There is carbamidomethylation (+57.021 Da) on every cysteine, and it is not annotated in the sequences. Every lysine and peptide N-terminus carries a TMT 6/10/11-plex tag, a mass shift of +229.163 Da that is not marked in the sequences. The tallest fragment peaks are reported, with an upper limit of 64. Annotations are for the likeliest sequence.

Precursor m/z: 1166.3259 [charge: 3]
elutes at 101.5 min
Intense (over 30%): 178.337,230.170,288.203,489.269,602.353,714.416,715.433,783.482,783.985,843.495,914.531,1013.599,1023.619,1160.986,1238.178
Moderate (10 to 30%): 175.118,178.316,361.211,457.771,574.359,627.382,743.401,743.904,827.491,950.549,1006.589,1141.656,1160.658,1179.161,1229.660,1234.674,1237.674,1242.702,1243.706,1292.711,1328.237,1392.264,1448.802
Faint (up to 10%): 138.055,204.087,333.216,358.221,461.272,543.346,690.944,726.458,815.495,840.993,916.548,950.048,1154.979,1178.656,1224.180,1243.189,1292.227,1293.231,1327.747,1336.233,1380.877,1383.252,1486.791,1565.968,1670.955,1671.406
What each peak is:
1023.619: y9
230.170: cleaved tag
783.985: y12(2+) M+1
914.531: b6
602.353: b3
715.433: b4
489.269: b2
783.482: y12(2+)
843.495: b5
1013.599: b7
288.203: y2
1238.178: b18(2+) M+1
714.416: y6
361.211: b1
175.118: y1
627.382: y5
1141.656: b8
574.359: a3
1006.589: y16(2+)
1237.674: b18(2+)
1243.706: b9 M+1
827.491: y7
1179.161: y19(2+) M+1
1160.658: p-17(3+)
1242.702: b9
690.944: y10(2+)
333.216: a1
726.458: y11(2+)
543.346: internal NAK
1380.877: y10
840.993: y13(2+)
1327.747: y22(2+)
815.495: a5
950.048: y15(2+)
1565.968: y12
1178.656: y19(2+)
1292.227: y21(2+)
461.272: a2
Sequence: MQILQAVQTNELAFDNAKPVISPLELR [99%]
Modified residues: only the fixed ones | Elemental formula: C151[13C]8H264N38[15N]2O45S | Calculated mass: 3495.9529 Da | Matched intensity: 75% | Source protein: Serine/threonine-protein kinase N2 (PKN2, Q16513) | Location: 192-218 | Organism: Homo sapiens | Residues the ladder does not order: N10-E11, A13-F14, P19-V20, P23-E25

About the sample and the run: The sample originates from Homo sapiens. Peptides were generated by digestion with trypsin. Acquisition: HCD on Orbitrap Fusion Lumos.